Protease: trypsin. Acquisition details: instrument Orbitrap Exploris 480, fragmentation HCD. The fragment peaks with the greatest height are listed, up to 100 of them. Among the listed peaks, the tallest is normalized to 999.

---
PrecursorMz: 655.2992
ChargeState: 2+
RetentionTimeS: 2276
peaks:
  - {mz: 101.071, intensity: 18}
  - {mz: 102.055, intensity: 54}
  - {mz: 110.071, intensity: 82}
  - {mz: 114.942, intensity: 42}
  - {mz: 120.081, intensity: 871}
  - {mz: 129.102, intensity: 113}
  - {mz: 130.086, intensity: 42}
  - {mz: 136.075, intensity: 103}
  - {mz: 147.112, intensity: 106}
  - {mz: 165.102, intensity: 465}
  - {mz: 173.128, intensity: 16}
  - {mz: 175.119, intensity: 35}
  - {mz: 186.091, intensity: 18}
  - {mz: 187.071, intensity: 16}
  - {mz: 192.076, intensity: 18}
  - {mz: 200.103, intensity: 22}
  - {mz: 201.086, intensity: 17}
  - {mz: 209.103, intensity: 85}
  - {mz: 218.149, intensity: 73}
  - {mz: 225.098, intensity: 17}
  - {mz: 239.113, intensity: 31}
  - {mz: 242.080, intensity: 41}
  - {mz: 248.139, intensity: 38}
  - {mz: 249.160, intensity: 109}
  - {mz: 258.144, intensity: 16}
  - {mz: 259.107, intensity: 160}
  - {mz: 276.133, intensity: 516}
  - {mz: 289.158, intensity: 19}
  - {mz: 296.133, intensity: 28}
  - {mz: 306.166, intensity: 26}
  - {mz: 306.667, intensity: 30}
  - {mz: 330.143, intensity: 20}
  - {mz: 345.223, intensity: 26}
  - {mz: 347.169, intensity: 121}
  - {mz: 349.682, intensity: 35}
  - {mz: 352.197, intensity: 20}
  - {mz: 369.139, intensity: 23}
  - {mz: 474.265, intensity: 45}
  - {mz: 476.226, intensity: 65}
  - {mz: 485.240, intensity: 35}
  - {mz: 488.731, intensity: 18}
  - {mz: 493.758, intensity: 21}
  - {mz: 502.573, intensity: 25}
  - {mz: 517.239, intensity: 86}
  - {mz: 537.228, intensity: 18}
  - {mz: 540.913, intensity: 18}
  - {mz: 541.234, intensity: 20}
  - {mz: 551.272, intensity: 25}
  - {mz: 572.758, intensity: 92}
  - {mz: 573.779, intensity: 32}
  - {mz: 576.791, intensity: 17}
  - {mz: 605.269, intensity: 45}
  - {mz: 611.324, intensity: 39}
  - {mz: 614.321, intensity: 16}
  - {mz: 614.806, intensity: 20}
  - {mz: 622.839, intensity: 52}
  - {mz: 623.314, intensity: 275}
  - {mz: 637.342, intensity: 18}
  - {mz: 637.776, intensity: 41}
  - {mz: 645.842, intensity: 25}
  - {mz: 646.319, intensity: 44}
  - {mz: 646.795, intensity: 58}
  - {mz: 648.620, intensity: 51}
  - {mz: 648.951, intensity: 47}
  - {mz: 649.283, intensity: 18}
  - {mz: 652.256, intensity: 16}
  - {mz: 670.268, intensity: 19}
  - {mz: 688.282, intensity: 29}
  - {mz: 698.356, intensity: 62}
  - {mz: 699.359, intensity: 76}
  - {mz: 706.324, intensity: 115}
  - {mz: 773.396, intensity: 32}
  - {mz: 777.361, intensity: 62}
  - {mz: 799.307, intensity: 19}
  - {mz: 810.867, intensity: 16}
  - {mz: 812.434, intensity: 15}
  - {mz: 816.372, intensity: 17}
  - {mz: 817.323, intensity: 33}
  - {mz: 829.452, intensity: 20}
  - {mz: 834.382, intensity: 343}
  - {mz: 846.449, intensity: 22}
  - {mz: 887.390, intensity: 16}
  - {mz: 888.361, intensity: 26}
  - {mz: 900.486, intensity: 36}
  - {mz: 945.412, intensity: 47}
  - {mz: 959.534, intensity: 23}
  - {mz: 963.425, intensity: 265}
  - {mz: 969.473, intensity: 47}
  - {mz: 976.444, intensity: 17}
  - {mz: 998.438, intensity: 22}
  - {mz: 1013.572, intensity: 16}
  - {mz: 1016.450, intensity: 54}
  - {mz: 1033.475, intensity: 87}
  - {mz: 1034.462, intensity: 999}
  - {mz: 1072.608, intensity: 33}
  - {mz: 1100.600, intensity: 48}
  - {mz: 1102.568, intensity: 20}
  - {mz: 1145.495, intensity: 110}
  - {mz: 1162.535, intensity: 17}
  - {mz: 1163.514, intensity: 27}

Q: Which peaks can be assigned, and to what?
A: 1034.462 (y10) | 120.081 (F immonium) | 276.133 (b2) | 834.382 (y8) | 963.425 (y9) | 259.107 (b2-NH3) | 347.169 (b3) | 706.324 (y6) | 129.102 (y1-H2O) | 147.112 (y1) | 572.758 (y11-H2O^2) | 218.149 (y2) | 777.361 (y7) | 1016.450 (y10-H2O) | 102.055 (E immonium) | 130.086 (y1-NH3) | 248.139 (a2) | 200.103 (internal QA) | 330.143 (b3-NH3) | 101.071 (Q immonium) | 201.086 (internal AE) | 816.372 (y8-H2O) | 187.071 (internal EG)

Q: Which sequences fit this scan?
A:
* FQAEGATEEEAK	confident
Apparently also in the isolation window: YLGPARDNM[Oxidation]EK [z=2] - 652.256 (y5) | 773.396 (b7) | 976.444 (y8) | 1033.475 (y9) | 1163.514 (b10)